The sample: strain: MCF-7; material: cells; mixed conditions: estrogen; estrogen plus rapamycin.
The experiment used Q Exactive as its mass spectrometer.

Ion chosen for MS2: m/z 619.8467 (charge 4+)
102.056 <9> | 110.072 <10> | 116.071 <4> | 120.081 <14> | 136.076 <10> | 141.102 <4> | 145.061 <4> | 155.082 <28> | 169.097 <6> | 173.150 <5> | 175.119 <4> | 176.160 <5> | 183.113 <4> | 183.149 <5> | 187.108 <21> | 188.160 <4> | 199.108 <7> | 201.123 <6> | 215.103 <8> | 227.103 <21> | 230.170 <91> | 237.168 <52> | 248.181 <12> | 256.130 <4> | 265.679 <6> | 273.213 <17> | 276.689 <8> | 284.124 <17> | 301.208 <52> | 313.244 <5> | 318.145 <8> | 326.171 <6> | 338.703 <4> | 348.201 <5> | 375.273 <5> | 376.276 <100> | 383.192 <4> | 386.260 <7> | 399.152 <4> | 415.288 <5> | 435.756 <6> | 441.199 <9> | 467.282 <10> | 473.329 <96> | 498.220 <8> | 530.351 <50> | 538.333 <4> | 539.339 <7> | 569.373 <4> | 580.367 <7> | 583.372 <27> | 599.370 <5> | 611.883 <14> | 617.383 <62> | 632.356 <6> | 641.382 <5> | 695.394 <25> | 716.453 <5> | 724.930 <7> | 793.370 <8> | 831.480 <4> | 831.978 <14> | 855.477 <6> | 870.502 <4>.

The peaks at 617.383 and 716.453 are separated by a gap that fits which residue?
Gap of 99.070 observed, consistent with residue mass 99.068 for valine (V).

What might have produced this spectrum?
* [TMT6plex]-APS[Phospho]LDIK[TMT6plex]GPEVDVSGPK[TMT6plex] [99%]

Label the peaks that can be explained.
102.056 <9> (Imm-E) | 110.072 <10> (?) | 116.071 <4> (?) | 120.081 <14> (?) | 136.076 <10> (?) | 141.102 <4> (?) | 145.061 <4> (internal-SG) | 155.082 <28> (internal-GP) | 169.097 <6> (internal-VS-H2O) | 173.150 <5> (?) | 175.119 <4> (?) | 176.160 <5> (?) | 183.113 <4> (?) | 183.149 <5> (?) | 187.108 <21> (internal-VS) | 188.160 <4> (?) | 199.108 <7> (internal-PE-CO) | 201.123 <6> (?) | 215.103 <8> (internal-VD) | 227.103 <21> (internal-PE) | 230.170 <91> (cleaved tag) | 237.168 <52> (y2++) | 248.181 <12> (?) | 256.130 <4> (?) | 265.679 <6> (y3++) | 273.213 <17> (a1) | 276.689 <8> (?) | 284.124 <17> (internal-GPE) | 301.208 <52> (b1) | 313.244 <5> (?) | 318.145 <8> (?) | 326.171 <6> (internal-PEV) | 338.703 <4> (?) | 348.201 <5> (?) | 375.273 <5> (?) | 376.276 <100> (y1) | 383.192 <4> (internal-GPEV) | 386.260 <7> (?) | 399.152 <4> (?) | 415.288 <5> (internal-K[TMT6plex]G) | 435.756 <6> (?) | 441.199 <9> (internal-PEVD) | 467.282 <10> (b3-H3PO4) | 473.329 <96> (y2) | 498.220 <8> (?) | 530.351 <50> (y3) | 538.333 <4> (?) | 539.339 <7> (?) | 569.373 <4> (?) | 580.367 <7> (b4-H3PO4) | 583.372 <27> (b7-H3PO4++) | 599.370 <5> (y4-H2O) | 611.883 <14> (b8-H3PO4++) | 617.383 <62> (y4) | 632.356 <6> (b7++) | 641.382 <5> (internal-K[TMT6plex]GPE) | 695.394 <25> (b5-H3PO4) | 716.453 <5> (y5) | 724.930 <7> (b10-H3PO4++) | 793.370 <8> (b5) | 831.480 <4> (y6) | 831.978 <14> (b12-H3PO4++) | 855.477 <6> (?) | 870.502 <4> (?).

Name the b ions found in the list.
b1, b5 and b7.